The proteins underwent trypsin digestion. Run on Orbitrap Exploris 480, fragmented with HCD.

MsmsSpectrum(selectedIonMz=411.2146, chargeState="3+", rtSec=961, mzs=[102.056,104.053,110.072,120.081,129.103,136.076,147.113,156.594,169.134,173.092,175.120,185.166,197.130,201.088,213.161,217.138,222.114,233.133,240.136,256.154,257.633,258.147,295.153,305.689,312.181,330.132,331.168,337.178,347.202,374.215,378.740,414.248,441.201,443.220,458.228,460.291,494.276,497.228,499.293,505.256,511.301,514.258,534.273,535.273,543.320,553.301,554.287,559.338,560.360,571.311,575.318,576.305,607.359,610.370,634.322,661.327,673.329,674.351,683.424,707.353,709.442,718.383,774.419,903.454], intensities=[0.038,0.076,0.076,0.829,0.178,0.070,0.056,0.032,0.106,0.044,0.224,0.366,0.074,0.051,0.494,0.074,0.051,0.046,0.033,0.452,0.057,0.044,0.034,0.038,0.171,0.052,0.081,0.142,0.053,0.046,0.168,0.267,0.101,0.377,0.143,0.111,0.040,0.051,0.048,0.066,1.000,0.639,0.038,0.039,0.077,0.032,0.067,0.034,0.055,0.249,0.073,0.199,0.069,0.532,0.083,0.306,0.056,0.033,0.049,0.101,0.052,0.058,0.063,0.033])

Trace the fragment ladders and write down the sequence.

Neutral mass 1230.622 Da (precursor m/z 411.2146, 3+).

y series | from C-terminus | start H2O + H+ (19.018):
y1 175.120: +156.102 = R
y2 312.181: +137.061 = H
y3 443.220: +131.039 = M
y4 514.258: +71.038 = A
y5 661.327: +147.069 = F
y6 774.419: +113.092 = L/I
y7 903.454: +129.035 = E
Gap from the last y ion to MH+: 328.18 = unidentified residues

b-ion series, N-terminus onward, starting at 1.007 (a proton):
b2 258.147: +257.140 = possibly E + K, or R + T
b4 458.228: +200.081 = possibly A + E, or C + P
b5 571.311: +113.083 = L/I
b6 718.383: +147.072 = F

Between the cleavages of b 258.147 and y 903.454, by the precursor mass: 71.04 = A

These singly charged ions give only part of the sequence: [257.140 Da]AELFAMHR. I and L are not distinguished.

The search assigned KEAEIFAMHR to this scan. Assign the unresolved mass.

KE accounts for the 257.140 gap (calc. 257.138).
The peptide's calculated mass is 1230.618 Da.

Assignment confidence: 0.99
Peaks accounted for: 102.056 imm(E) | 104.053 imm(M) | 110.072 imm(H) | 120.081 imm(F) | 156.594 y2++ | 173.092 internal-EA-CO | 175.120 y1 | 201.088 internal-EA | 222.114 y3++ | 240.136 b2-H2O | 257.633 y4++ | 258.147 b2 | 295.153 y2-NH3 | 312.181 y2 | 330.132 internal-EAE | 331.168 y5++ | 441.201 b4-NH3 | 443.220 y3 | 458.228 b4 | 497.228 y4-NH3 | 514.258 y4 | 543.320 a5 | 553.301 b5-H2O | 554.287 b5-NH3 | 571.311 b5 | 661.327 y5 | 718.383 b6 | 774.419 y6 | 903.454 y7
Probable co-eluting peptide: LVVPPAAR [z=2] - 213.161 b2 | 414.248 y4 | 511.301 y5 | 610.370 y6 | 709.442 y7